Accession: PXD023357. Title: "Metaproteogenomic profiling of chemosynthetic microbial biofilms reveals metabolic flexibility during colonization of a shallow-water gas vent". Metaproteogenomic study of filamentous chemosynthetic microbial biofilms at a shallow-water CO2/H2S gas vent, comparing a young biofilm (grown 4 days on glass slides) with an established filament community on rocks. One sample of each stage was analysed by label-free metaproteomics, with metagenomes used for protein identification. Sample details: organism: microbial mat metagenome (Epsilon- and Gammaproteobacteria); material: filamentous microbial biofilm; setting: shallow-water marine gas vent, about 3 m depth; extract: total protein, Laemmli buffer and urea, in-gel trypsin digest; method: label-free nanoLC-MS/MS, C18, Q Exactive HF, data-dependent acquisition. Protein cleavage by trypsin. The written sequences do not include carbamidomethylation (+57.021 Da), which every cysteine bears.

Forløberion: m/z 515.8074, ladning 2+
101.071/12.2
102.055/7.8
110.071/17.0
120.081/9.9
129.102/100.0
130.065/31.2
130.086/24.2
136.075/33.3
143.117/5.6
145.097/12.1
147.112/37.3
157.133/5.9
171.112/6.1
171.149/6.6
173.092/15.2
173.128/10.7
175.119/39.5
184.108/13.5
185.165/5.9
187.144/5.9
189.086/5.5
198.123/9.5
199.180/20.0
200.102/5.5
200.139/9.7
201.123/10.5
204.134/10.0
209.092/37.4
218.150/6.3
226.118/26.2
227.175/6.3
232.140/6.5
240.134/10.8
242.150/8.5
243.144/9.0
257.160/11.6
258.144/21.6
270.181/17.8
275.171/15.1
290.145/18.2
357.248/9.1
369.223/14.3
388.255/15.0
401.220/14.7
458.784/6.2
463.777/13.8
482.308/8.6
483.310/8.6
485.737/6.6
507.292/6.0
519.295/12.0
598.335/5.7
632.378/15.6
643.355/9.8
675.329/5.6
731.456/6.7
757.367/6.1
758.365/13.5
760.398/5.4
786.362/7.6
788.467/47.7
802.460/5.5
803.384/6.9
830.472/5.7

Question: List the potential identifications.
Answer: {"NKGVLMLQK": 0.99}

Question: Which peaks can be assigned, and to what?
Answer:
147.112,y_1
275.171,y_2
388.255,y_3
519.295,y_4
632.378,y_5
788.467,y_7
458.784,y_8^2+
243.144,b_2
643.355,b_6
129.102,y_1-H2O
130.086,y_1-NH3
257.160,y_2-H2O
258.144,y_2-NH3
226.118,b_2-NH3
507.292,p-NH3^2+
270.181,int. GVL
401.220,int. GVLM
101.071,immonium Q

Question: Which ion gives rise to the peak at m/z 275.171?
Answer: That peak, m/z 275.171, is y_2: the last 2 residues (QK), charge 1+.